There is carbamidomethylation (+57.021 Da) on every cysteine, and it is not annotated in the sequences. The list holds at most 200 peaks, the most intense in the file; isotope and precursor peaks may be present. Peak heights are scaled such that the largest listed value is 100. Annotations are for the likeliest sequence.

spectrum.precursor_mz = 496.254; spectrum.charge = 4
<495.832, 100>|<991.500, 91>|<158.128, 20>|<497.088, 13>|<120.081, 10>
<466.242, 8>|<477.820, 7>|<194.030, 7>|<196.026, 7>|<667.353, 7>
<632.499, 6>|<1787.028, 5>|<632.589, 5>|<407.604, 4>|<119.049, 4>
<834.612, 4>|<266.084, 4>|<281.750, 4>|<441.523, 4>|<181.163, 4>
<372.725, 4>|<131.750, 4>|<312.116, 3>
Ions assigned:
- b8, 991.500
- immonium F, 120.081
Potential peptides:
  YTFHEVITAGSDASSKLR, 0.60
Precursor neutral mass: 1980.987 Da

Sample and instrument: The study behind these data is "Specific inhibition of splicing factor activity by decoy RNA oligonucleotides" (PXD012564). Origin (species): Homo sapiens. The sample: strain: HEK293; material: nuclear extract; extract: biotinylated RNA oligonucleotide pull-down. Protease for the digest: trypsin. Mass spectrometer: Q Exactive. Fragment peaks have been charge-reduced to 1+ wherever their charge could be determined.